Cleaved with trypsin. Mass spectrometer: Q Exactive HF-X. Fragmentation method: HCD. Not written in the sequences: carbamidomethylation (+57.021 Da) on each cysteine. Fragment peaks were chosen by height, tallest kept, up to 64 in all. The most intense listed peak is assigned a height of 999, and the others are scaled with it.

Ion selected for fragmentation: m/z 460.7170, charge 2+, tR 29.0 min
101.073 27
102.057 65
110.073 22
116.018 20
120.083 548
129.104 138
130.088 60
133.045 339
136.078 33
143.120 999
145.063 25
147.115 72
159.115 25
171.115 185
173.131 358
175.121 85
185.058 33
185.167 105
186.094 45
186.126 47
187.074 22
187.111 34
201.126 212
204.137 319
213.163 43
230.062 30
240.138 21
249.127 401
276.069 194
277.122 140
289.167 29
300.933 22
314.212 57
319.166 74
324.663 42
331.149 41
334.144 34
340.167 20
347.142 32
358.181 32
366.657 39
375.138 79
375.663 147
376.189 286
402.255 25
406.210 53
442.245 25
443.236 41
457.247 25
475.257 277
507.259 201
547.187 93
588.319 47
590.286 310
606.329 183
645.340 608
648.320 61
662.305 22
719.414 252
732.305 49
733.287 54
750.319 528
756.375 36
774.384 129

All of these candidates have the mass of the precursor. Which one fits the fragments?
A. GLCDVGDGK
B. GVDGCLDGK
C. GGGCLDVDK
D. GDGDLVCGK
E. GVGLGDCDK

Selected: A, GLCDVGDGK. Totals of matched b and y ions: 10 for A, 3 for B, 1 for C, 2 for D and 1 for E.

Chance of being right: 0.99
Assignments: a2 (143.120) | y7 (750.319) | immonium C(cam) (133.045) | y2 (204.137) | y6 (590.286) | y4 (376.189) | y5 (475.257) | CD internal (276.069) | b2 (171.115) | y7^2 (375.663) | y1-18 (129.104) | CDV internal (375.138) | y3 (319.166) | y1 (147.115) | y1-17 (130.088) | y7-17 (733.287) | y7-18 (732.305) | y2-18 (186.126) | b3 (331.149) | y7-18^2 (366.657) | y2-17 (187.111) | y4-18 (358.181) | y5-18 (457.247)
Further peaks fit a co-eluting peptide: FEGEGGAVR [z=2] - y1 (175.121) | b2 (277.122) | b3 (334.144) | y6 (588.319) | y7 (645.340) | y8 (774.384)